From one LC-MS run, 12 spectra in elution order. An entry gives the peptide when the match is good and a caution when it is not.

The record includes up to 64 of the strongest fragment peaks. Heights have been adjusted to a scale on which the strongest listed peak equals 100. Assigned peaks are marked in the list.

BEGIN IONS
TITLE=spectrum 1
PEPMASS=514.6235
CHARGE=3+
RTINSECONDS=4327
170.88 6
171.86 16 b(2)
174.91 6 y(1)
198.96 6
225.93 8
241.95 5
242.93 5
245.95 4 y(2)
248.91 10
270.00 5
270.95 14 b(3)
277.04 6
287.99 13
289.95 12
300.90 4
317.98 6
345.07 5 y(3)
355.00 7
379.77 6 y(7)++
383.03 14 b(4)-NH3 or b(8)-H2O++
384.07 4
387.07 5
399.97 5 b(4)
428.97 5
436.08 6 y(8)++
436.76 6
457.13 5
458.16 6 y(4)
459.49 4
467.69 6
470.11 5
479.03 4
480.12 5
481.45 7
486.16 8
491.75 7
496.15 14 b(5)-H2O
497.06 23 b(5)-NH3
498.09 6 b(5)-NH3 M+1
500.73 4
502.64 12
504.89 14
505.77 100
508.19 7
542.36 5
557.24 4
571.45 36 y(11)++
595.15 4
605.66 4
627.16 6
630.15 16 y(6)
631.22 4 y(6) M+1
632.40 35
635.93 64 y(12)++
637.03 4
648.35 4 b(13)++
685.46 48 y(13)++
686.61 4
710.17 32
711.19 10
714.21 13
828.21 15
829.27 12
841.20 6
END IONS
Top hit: GNVENGVLKGDLVAR via the M+1 peak
Estimated confidence: very high
Not ruled out: none found
Protein match: D-alanyl-D-alanine carboxypeptidase DacB (dacB, P24228)
Taxon: Escherichia coli
Observed mass: 1540.849 Da (M+1 peak)

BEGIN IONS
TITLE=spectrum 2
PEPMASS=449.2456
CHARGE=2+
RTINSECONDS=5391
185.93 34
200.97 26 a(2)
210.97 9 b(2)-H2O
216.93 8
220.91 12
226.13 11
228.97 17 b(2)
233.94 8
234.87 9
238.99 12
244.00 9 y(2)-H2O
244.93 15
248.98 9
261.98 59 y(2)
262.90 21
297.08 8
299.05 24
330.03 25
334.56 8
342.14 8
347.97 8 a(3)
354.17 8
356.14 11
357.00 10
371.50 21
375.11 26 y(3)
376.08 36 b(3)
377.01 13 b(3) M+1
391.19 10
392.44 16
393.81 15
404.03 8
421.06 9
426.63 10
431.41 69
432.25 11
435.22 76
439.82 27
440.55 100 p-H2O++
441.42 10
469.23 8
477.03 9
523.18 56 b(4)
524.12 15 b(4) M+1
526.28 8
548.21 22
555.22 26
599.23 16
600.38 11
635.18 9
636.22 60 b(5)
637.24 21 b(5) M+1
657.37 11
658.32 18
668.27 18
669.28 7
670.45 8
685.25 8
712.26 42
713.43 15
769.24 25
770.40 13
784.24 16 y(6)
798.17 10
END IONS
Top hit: LDFFLSR
Estimated confidence: high
Not ruled out: none found
Protein match: Cell division topological specificity factor (minE, P0A736)
Taxon: Escherichia coli
Observed mass: 896.477 Da

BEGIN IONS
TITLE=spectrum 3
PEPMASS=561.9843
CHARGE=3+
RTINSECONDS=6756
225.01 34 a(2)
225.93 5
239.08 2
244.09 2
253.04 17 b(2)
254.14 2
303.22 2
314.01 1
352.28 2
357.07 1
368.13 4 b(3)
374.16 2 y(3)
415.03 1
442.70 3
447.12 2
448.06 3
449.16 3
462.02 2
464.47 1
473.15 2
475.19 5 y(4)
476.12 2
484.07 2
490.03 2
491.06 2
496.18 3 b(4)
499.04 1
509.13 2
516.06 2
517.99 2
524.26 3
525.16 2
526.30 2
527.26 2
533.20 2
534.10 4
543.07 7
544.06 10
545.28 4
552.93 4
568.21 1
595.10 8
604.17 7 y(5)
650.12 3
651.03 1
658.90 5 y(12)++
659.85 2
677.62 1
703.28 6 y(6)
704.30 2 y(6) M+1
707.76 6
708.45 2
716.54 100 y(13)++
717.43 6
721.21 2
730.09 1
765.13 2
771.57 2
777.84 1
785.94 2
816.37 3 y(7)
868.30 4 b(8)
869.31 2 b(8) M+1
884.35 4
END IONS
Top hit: [Delta:H(2)C(2)]-LIDQATAEIVETAKR
Estimated confidence: moderate
Not ruled out: none found
Observed mass: 1682.931 Da

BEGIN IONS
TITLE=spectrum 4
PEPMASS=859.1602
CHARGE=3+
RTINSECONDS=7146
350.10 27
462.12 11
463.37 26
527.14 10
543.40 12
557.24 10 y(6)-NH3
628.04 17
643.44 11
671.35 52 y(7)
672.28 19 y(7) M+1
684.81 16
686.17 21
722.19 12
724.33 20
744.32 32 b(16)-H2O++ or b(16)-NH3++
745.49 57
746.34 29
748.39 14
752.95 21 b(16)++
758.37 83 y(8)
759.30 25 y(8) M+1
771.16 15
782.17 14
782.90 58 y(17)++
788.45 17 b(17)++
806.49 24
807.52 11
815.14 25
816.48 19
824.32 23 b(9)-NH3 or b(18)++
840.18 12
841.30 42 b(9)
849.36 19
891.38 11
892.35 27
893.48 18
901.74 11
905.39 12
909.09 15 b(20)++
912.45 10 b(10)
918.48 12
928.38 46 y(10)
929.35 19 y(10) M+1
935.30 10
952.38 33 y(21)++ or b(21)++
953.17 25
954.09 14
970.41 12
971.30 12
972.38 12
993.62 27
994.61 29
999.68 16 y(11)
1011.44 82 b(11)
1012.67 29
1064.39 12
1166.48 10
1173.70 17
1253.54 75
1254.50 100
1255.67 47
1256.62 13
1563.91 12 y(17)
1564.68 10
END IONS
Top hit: SSLKAPSVAAVPPVEAAAAVSPLASGVK via the M+1 peak
Estimated confidence: high
Not ruled out: none found
Protein match: DNA translocase FtsK (ftsK, Q8X5H9)
Taxon: Escherichia coli
Observed mass: 2574.459 Da (M+1 peak)

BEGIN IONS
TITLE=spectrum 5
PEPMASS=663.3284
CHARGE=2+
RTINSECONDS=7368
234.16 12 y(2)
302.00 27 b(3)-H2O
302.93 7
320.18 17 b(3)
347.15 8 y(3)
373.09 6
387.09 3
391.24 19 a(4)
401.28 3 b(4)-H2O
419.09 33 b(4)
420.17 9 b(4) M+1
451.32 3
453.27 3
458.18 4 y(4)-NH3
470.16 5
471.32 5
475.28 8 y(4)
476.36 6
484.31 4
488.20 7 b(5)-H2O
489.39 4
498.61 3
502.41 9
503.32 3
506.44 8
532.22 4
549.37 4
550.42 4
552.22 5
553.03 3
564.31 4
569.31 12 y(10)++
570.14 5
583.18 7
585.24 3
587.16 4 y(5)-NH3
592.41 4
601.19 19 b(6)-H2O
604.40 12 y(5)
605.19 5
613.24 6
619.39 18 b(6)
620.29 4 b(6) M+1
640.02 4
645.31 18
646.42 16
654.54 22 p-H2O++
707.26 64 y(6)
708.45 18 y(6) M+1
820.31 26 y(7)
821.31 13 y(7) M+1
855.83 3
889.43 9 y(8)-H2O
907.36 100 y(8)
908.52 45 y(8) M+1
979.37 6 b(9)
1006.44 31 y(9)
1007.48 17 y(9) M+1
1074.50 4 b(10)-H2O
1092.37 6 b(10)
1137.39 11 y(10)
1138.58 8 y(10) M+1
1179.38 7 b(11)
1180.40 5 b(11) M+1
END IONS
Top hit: TSMVSLCEQLSK
Estimated confidence: very high
Not ruled out: none found
Protein match: Ribosomal protein uS12 methylthiotransferase RimO (rimO, P0AEI5)
Taxon: Escherichia coli
Observed mass: 1324.642 Da

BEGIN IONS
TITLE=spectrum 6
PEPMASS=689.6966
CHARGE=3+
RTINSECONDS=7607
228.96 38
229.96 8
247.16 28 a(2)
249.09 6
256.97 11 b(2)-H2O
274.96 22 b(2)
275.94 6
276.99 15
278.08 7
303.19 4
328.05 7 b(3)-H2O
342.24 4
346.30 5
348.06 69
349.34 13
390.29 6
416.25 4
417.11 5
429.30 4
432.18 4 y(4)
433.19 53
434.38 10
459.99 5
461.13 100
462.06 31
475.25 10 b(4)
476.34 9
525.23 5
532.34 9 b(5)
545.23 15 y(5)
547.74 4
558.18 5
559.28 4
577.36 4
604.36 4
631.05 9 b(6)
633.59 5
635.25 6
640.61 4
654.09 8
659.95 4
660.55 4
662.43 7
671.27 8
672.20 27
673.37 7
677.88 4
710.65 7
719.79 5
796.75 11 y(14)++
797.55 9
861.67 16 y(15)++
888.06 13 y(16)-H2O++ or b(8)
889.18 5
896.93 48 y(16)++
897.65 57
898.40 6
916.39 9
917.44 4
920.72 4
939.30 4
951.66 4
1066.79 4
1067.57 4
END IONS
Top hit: [Delta:H(2)C(2)]-FTAEGVQEIDYKDIATLK
Estimated confidence: high
Not ruled out: none found
Protein match: Small ribosomal subunit protein bS18 (rpsR, P0A7T9)
Taxon: Escherichia coli
Observed mass: 2066.068 Da

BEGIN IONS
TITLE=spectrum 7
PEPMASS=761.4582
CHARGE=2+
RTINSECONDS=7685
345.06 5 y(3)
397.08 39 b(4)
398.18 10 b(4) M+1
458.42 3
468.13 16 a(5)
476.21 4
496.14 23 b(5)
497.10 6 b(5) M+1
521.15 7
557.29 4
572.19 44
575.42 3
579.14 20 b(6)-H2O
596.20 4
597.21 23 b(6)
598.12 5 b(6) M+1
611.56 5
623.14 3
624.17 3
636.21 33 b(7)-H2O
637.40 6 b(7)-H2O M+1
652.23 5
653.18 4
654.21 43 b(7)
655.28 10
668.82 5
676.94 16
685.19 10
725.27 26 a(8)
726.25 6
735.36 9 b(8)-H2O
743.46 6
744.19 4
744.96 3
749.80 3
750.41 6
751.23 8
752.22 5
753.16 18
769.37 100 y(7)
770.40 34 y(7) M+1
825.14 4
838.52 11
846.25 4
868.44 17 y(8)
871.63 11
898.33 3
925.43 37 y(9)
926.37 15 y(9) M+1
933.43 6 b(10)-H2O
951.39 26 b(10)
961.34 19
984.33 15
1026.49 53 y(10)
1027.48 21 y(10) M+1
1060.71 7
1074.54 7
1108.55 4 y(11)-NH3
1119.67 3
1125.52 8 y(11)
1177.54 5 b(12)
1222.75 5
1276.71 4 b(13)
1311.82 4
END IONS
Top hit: [Delta:H(2)C(2)]-LAADVTGVPTLLVAR
Estimated confidence: high
Not ruled out: none found
Protein match: Isocitrate lyase (aceA, P0A9G6)
Taxon: Escherichia coli
Observed mass: 1520.902 Da

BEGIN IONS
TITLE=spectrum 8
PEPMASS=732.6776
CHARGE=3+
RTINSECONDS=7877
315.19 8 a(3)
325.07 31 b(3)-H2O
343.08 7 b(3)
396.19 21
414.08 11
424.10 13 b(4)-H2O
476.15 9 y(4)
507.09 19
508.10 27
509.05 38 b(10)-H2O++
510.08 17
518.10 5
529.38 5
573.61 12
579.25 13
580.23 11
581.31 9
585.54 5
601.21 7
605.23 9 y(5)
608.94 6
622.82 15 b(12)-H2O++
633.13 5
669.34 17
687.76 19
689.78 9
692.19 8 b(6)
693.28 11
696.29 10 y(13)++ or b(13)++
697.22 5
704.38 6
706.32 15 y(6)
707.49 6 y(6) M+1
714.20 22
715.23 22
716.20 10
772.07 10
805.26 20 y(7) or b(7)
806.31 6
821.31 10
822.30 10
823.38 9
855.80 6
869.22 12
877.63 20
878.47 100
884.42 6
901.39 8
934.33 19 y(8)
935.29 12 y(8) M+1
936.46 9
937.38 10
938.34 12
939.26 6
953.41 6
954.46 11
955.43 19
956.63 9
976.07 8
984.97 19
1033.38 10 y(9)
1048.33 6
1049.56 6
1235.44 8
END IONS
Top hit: EVNVPDIGGDEVEVTEVMVK with a calcium ion in place of two protons (+37.947 Da); the site is not settled
Estimated confidence: high
Not ruled out: none found
Protein match: Dihydrolipoyllysine-residue acetyltransferase component of pyruvate dehydrogenase complex (aceF, P06959)
Taxon: Escherichia coli
Observed mass: 2195.011 Da

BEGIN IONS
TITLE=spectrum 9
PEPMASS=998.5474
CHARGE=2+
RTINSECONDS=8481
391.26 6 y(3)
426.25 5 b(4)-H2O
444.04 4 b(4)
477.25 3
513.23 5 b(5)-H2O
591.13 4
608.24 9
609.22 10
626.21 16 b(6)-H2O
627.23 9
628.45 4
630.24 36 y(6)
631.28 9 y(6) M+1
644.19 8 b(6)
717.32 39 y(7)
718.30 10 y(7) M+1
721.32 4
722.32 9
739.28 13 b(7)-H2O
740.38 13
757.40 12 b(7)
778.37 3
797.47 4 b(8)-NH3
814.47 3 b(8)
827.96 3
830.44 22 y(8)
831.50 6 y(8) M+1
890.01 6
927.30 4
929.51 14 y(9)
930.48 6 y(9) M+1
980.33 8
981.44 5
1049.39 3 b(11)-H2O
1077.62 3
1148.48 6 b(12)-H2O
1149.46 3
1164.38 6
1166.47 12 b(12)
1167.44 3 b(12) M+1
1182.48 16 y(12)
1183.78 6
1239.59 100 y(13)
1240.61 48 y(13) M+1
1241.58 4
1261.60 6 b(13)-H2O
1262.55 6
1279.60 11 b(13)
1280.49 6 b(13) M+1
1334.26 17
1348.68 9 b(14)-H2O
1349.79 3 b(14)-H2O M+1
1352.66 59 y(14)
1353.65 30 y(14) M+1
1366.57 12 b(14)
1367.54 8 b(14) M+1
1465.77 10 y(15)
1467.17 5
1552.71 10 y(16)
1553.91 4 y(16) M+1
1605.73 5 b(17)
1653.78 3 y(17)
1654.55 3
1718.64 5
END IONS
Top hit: ENVTSIIGN[Ammonia-loss]GVVLSPAALMK
Estimated confidence: moderate
Not ruled out: none found
Observed mass: 1995.080 Da

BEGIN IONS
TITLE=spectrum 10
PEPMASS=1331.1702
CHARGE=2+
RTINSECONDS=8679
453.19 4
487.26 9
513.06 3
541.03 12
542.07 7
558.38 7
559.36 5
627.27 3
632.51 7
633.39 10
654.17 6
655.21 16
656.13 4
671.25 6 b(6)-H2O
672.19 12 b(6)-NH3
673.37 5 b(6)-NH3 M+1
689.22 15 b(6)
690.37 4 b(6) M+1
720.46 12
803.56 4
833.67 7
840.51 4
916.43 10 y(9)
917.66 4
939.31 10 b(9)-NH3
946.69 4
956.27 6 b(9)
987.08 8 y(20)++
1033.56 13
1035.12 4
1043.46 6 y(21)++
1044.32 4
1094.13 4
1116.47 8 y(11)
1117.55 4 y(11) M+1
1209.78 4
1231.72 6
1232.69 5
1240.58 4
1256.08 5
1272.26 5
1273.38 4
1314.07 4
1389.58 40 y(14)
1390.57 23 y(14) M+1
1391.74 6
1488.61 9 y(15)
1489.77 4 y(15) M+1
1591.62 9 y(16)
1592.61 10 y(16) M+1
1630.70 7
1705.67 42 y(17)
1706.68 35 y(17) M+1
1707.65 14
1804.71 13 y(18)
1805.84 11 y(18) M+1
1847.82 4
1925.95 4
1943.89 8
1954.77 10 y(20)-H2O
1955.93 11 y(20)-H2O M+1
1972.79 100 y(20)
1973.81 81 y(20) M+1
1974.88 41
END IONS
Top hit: ENNFALPAVNCVGTDSINAVLETAAK
Estimated confidence: high
Not ruled out: none found
Protein match: Fructose-bisphosphate aldolase class 2 (fbaA, P0AB72)
Taxon: Escherichia coli
Observed mass: 2660.326 Da

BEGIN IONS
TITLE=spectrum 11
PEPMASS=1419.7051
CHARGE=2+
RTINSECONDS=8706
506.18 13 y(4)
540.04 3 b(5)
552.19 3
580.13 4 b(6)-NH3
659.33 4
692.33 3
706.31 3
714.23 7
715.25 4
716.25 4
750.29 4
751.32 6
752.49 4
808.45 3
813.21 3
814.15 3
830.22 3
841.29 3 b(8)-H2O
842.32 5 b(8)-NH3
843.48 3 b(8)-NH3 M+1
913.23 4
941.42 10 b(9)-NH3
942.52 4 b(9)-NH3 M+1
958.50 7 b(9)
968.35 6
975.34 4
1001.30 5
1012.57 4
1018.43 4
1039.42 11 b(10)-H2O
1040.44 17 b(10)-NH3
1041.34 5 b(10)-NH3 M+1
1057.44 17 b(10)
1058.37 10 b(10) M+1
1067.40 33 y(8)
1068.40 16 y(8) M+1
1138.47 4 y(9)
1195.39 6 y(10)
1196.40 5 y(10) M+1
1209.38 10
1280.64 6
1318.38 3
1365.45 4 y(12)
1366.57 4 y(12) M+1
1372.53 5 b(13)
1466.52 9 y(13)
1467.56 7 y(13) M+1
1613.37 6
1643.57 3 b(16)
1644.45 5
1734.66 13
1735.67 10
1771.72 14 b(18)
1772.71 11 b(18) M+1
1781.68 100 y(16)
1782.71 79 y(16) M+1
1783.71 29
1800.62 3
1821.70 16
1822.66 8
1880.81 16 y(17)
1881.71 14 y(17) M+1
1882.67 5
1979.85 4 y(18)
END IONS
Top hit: VQNTN[Ammonia-loss]GVYVVPAFTGLGAPYWDPYAR
Estimated confidence: very low
Not ruled out: VQN[Ammonia-loss]TNGVYVVPAFTGLGAPYWDPYAR (very low)
These differ only in where the modification sits.
Observed mass: 2837.396 Da

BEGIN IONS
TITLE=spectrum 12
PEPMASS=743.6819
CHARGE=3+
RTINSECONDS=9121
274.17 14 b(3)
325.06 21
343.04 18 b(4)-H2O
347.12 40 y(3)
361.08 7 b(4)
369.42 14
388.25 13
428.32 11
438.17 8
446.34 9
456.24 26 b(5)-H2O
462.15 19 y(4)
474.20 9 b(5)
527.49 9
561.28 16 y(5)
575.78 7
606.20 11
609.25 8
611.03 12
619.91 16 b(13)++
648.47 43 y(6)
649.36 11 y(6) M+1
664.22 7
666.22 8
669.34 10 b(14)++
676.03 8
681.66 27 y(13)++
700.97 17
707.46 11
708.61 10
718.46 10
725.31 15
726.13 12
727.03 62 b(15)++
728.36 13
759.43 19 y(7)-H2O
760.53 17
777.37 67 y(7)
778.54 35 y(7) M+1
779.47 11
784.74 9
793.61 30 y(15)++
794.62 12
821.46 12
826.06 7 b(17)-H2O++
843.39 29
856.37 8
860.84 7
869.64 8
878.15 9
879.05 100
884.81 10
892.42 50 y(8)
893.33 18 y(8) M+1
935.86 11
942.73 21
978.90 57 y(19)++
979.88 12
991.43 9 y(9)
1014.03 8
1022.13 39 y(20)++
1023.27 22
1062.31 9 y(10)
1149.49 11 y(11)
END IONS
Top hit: DASSIAVGEVISAVDESVDATR with a calcium ion in place of two protons (+37.947 Da); the site is not settled
Estimated confidence: high
Not ruled out: none found
Protein match: HTH-type transcriptional regulator IscR (iscR, P0AGL0)
Taxon: Escherichia coli
Observed mass: 2228.024 Da

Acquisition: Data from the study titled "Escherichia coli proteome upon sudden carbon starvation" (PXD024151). The sample material stems from Escherichia coli. Sample details: material: cells. The proteins had been digested by trypsin. The spectra come from LTQ Orbitrap Elite, and fragmentation was by CID. Fragments were measured at unit resolution, so match them within 0.5 m/z.